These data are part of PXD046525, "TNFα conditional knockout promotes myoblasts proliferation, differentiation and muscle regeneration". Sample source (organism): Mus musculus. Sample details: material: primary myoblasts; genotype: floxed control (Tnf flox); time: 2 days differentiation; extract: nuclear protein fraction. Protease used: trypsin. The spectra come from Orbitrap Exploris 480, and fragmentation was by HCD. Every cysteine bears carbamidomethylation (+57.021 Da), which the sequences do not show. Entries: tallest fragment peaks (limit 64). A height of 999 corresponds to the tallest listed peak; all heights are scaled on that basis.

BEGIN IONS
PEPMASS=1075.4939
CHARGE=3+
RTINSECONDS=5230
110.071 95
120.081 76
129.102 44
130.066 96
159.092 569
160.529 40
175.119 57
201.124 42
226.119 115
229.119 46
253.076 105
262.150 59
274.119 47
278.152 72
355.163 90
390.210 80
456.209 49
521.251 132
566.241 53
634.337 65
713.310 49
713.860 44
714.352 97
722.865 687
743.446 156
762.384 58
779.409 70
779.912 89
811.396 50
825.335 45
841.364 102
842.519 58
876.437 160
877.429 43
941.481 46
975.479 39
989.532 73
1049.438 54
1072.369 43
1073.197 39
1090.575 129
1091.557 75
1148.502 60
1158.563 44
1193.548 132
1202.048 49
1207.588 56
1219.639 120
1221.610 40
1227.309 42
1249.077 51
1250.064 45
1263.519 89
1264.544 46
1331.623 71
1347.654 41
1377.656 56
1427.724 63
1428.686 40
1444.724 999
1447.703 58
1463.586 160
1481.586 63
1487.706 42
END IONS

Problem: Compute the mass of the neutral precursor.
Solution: Mass (neutral) 3223.460 Da, computed as (m/z − 1.00728) × 3.

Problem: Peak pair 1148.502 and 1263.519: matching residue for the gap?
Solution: The spacing comes out at 115.017. That corresponds to aspartate (D), residue mass 115.027.

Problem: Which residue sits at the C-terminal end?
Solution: Arginine [R].

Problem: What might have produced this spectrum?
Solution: VEMGTSSQNDVDMSWIPQETLNQIMQSR (99%)

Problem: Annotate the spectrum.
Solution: imm W = 159.092, y1 = 175.119, a2 = 201.124, PQ internal = 226.119, b2 = 229.119, y2 = 262.150, SW internal = 274.119, PQE internal = 355.163, y3 = 390.210, PQET internal = 456.209, y4 = 521.251, y5 = 634.337, y12-H2O++ = 713.860, y12-NH3++ = 714.352, y12++ = 722.865, y6 = 762.384, y13++ = 779.409, y13++ isotope = 779.912, y7 = 876.437, y8 = 989.532, y9 = 1090.575, b11 = 1148.502, b12 = 1263.519, y11 = 1347.654, y12 = 1444.724, b14-H2O = 1463.586, b14 = 1481.586

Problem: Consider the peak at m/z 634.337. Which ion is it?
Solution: The peak at m/z 634.337 belongs to y5, i.e. the last 5 residues (IMQSR), charge 1+.

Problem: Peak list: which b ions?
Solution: b2, b11, b12 and b14.

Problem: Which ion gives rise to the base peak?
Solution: At m/z 1444.724 the ion is y12, which denotes the last 12 residues (PQETLNQIMQSR), charge 1+.

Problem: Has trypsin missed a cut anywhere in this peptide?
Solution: Count: 0.